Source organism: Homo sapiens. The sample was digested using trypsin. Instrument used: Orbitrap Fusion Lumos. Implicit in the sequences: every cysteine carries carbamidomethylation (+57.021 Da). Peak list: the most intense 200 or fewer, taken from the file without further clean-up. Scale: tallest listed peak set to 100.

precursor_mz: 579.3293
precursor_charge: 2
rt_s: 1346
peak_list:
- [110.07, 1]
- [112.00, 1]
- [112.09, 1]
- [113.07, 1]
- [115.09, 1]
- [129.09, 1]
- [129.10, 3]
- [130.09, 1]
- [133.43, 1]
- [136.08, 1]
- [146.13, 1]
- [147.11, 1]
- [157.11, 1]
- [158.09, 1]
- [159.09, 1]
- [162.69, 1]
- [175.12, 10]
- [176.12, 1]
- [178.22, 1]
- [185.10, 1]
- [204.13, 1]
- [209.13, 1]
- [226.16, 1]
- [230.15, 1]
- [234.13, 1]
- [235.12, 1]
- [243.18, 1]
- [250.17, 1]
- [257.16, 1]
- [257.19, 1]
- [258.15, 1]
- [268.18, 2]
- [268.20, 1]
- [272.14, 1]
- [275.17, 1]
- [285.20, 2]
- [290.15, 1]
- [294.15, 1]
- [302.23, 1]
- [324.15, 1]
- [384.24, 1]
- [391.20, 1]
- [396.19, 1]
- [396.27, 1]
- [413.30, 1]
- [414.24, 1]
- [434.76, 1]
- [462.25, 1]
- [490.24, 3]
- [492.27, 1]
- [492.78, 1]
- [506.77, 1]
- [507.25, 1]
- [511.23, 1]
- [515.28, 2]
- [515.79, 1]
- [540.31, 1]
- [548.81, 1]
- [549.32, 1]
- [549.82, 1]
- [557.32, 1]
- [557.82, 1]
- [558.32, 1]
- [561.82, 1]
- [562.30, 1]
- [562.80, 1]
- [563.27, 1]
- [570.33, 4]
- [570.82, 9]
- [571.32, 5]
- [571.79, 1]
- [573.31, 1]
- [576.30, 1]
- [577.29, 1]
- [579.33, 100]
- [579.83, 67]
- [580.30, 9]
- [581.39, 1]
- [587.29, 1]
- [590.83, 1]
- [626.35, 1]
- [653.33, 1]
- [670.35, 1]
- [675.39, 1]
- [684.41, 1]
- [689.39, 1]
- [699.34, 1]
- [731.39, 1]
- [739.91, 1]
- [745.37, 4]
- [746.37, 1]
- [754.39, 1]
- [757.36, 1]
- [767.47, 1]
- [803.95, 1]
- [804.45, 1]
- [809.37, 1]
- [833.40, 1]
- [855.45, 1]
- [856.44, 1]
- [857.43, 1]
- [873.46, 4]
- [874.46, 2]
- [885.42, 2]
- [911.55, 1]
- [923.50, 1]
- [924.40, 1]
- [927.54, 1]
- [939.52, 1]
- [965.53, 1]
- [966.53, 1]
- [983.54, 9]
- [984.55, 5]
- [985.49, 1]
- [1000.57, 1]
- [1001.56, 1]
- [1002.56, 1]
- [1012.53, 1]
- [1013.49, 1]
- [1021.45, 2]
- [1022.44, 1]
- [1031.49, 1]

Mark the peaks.
y1 175.12 | y2 290.15 | y3 391.20 | y6 745.37 | y7 873.46 | y8 2+ 515.28 | b2 285.20 | b3 413.30 | b5 581.39 | b6 767.47 | b6 2+ 384.24 | b7 2+ 434.76 | b8 983.54 | b8 2+ 492.27 | y1-H2O 157.11 | y1-NH3 158.09 | y2-H2O 272.14 | y7-H2O 855.45 | y8-NH3 1012.53 | y8-NH3 2+ 506.77 | b2-NH3 268.18 | b3-NH3 396.27 | b8-H2O 965.53 | precursor-H2O 2+ 570.33 | precursor-NH3 2+ 570.82 | precursor 2+ 579.33 | KP internal 226.16 | imm. R-NH3 112.09 | imm. W 159.09 | y1 M+1 176.12 | b8 2+ M+1 492.78 | y8 2+ M+1 515.79 | precursor-NH3 2+ M+1 571.32 | precursor 2+ M+1 579.83 | y6 M+1 746.37 | y7 M+1 874.46 | b8 M+1 984.55

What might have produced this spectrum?
KRKPAWTDR [99%]
Probably co-isolated: KKEVAGAKPHITAAEGK, 3+, precursor 579.00. Ions: y1 147.11 | y2 204.13 | y6 576.30 | b7 684.41 | y7 689.39 | y9 923.50